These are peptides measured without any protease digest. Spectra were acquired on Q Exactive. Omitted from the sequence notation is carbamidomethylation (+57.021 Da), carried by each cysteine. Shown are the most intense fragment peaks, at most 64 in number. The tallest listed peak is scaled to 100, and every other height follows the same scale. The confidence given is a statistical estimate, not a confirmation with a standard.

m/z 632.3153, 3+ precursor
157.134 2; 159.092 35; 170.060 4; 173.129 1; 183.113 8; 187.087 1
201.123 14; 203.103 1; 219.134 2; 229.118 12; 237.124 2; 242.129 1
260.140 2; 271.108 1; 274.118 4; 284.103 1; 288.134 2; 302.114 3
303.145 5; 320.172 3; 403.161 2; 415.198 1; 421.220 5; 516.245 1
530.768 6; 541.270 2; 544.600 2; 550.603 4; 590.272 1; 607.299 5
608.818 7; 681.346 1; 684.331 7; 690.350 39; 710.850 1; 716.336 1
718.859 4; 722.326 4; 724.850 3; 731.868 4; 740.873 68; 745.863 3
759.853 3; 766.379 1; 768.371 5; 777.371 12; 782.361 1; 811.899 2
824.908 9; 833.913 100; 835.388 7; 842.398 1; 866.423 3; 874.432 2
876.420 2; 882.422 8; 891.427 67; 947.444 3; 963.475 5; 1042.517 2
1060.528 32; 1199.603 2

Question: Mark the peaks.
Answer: 219.134 y2, 866.423 y8, 963.475 y9, 1060.528 y10, 530.768 y10++, 608.818 y11++, 690.350 y12++, 740.873 y13++, 833.913 y14++, 891.427 y15++, 229.118 b2, 415.198 b3, 516.245 b4, 882.422 b15++, 1042.517 y10-H2O, 1199.603 y11-NH3, 681.346 y12-H2O++, 731.868 y13-H2O++, 824.908 y14-H2O++, 201.123 a2, 260.140 internal WT-CO, 274.118 internal DW-CO, 288.134 internal WT, 302.114 internal DW, 320.172 internal YR, 403.161 internal DWT, 421.220 internal TYR, 607.299 internal WTYR, 159.092 immonium W

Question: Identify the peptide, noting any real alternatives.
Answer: {"IDWTYRPPSSSRTESI": "firm, 99%"}

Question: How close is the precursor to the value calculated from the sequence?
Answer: The calculated m/z equals 632.3146; accordingly, the error equals +1.0 ppm.

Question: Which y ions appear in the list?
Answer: y2, y8, y9, y10, y11, y12, y13, y14 and y15.

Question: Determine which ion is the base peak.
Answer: The ion y14++ accounts for m/z 833.913: the last 14 residues (WTYRPPSSSRTESI), charge 2+.